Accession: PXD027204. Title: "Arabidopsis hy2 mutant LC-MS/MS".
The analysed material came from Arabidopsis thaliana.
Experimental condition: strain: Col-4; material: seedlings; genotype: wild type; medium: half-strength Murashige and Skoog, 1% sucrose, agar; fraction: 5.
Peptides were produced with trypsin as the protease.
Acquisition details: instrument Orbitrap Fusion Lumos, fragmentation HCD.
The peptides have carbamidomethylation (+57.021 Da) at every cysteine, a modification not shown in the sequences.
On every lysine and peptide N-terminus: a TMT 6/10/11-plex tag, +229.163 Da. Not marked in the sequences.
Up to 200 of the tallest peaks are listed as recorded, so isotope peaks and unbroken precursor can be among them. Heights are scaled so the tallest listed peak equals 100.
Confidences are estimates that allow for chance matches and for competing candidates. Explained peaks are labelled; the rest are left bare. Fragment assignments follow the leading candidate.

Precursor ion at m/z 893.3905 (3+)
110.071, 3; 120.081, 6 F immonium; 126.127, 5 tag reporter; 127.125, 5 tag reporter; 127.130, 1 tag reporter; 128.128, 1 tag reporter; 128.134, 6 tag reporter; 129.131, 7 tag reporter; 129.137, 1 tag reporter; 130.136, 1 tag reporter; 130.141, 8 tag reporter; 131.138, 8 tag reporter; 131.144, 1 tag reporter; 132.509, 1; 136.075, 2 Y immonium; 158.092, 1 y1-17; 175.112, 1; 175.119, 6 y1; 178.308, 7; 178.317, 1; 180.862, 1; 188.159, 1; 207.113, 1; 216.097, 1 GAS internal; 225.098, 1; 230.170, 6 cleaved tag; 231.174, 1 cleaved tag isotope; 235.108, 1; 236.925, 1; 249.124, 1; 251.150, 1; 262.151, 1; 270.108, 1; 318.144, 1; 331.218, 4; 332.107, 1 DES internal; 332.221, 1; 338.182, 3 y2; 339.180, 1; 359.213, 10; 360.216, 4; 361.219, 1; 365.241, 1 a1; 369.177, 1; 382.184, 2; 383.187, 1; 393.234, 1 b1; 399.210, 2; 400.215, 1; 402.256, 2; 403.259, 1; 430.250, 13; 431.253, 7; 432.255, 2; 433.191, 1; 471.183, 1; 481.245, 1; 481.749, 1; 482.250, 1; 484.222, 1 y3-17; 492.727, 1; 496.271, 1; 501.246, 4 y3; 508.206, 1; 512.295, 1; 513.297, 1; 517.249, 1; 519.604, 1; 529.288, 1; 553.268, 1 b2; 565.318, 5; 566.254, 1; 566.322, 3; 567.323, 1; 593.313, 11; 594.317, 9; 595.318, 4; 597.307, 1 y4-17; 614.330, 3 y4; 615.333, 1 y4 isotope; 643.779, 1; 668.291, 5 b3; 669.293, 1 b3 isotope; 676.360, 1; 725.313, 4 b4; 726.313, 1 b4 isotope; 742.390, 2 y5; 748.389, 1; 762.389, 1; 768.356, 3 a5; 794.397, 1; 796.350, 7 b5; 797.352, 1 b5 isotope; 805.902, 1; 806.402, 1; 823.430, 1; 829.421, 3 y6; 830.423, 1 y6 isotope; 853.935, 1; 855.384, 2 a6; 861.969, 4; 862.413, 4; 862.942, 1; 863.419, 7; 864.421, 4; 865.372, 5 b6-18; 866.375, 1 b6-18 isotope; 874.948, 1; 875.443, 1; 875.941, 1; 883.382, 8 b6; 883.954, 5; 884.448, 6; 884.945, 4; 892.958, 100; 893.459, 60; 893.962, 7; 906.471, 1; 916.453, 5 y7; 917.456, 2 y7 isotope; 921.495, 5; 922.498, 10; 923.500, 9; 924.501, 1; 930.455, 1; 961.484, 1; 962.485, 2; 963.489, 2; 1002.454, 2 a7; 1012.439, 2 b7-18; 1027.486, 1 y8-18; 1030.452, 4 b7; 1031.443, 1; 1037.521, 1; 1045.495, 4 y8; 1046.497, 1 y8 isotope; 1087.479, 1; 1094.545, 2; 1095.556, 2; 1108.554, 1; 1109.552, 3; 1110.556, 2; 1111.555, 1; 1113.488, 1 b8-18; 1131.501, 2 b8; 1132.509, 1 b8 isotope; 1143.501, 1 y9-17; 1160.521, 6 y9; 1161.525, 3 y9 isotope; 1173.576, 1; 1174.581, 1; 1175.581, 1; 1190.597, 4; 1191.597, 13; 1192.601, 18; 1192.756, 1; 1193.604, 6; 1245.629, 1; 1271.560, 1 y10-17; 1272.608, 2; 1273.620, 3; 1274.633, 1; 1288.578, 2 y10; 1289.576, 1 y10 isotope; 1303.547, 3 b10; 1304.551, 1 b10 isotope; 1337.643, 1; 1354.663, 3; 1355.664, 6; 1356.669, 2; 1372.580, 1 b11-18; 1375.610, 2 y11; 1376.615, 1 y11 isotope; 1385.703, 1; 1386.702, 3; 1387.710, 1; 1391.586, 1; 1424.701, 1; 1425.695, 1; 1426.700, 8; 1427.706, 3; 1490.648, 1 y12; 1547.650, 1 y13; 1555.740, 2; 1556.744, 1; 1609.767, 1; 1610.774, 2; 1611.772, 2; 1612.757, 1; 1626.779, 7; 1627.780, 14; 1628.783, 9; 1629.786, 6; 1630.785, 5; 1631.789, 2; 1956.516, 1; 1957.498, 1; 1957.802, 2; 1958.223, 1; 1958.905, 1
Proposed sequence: YCDGASFTGDSQDESSQLYYR
Assignment confidence: 99%
Modified residues: only the fixed ones
Precursor error: +2.1 ppm
Matched intensity: 25%
Bonds covered: 20 of 20
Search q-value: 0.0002
Measured neutral mass: 2677.150 Da
Order taken from the database: none